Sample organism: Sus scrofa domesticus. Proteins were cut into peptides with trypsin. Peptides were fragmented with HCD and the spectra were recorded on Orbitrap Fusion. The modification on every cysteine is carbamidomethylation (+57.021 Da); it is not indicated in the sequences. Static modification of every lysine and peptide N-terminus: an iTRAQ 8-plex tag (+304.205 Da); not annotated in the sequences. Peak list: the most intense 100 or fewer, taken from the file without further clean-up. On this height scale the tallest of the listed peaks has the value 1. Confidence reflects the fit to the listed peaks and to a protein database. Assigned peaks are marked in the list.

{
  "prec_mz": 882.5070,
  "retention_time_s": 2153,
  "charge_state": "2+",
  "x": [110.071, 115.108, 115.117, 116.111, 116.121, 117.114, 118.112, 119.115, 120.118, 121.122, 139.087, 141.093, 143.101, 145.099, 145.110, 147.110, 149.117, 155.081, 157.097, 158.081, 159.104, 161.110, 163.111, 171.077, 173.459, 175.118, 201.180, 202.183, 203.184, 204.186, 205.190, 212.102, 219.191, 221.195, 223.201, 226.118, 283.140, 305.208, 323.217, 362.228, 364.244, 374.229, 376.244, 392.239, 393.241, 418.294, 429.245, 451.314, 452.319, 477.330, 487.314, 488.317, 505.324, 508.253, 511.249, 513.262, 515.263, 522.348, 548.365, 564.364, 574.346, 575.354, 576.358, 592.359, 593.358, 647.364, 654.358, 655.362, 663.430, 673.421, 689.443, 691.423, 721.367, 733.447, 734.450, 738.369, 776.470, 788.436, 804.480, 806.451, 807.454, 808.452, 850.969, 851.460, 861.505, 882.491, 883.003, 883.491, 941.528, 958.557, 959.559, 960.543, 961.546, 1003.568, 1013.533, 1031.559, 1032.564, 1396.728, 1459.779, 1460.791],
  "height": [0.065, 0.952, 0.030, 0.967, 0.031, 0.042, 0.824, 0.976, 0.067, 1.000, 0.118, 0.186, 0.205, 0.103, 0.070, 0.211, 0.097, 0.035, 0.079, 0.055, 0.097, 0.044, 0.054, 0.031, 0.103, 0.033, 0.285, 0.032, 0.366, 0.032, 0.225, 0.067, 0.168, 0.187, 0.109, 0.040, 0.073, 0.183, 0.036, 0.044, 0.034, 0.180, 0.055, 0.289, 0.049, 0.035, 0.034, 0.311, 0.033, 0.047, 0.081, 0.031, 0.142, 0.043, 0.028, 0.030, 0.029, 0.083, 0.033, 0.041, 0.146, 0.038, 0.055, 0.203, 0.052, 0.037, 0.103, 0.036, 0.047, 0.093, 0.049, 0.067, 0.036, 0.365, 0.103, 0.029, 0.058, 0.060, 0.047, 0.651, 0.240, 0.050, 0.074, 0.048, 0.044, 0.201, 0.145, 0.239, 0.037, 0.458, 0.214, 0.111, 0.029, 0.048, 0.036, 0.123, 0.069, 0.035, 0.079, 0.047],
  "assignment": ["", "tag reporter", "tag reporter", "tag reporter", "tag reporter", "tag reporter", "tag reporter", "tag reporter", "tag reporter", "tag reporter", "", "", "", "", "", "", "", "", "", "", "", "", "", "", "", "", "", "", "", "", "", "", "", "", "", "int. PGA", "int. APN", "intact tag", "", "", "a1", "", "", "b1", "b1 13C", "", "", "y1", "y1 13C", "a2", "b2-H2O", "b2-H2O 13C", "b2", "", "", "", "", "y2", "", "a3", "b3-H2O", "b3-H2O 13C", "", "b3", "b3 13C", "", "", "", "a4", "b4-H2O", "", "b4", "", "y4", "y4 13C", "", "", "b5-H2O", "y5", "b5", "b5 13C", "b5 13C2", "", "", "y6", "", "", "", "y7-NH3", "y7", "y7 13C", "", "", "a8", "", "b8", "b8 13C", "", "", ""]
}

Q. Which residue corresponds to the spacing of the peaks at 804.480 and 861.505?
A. Gap 57.025: glycine (G), residue mass 57.021.

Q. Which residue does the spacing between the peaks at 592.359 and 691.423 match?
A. Subtraction gives 99.064, which matches the residue mass of valine (V) (99.068).

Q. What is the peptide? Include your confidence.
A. SLSVDPGAPNAK
Confidence: 0.99
Also possible: none found

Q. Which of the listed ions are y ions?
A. y1, y2, y4, y5, y6 and y7.

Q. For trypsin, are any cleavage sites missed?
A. There are none.

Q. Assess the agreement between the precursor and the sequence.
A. The expected m/z is 882.5092, making the error -2.5 ppm.

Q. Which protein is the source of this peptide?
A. Talin 2 (TLN2, A0A8D1AWZ4), residues 1323 to 1334 (not unique: other genes encoding it, 5).